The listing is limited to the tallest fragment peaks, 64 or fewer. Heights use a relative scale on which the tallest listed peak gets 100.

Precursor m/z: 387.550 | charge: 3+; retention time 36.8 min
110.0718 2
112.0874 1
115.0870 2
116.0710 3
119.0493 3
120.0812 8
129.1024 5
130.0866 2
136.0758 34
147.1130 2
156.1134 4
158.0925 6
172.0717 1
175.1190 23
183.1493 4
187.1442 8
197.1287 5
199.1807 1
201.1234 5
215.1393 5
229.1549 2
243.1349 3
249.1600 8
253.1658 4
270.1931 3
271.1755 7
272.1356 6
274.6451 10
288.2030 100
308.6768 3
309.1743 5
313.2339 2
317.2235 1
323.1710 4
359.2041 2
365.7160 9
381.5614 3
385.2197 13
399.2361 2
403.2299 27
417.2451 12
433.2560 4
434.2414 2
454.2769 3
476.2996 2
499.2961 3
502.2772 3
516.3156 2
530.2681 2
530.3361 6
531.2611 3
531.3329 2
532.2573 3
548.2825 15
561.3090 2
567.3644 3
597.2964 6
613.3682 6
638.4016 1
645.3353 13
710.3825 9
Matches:
  YLRDPIDLR: probable
Mods: none | Species: Homo sapiens
Identified fragments:
| m/z | ion |
|---|---|
| 288.2030 | y2 |
| 136.0758 | imm(Y) |
| 403.2299 | y3 |
| 175.1190 | y1 |
| 548.2825 | b4 |
| 385.2197 | y3-H2O |
| 645.3353 | b5 |
| 274.6451 | b4++ |
| 710.3825 | y6-H2O |
| 249.1600 | a2 |
| 271.1755 | y2-NH3 |
| 613.3682 | y5 |
| 272.1356 | int RD |
| 158.0925 | y1-NH3 |
| 323.1710 | b5++ |
| 433.2560 | b3 |
| 531.2611 | b4-NH3 |
| 270.1931 | y2-H2O |
| 499.2961 | y8++ |
| 434.2414 | y7-NH3++ |
| 530.2681 | b4-H2O |
| 516.3156 | y4 |
| 112.0874 | imm(R-NH3) |

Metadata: In terms of species, the sample is from Homo sapiens. The spectra were recorded with HCD fragmentation.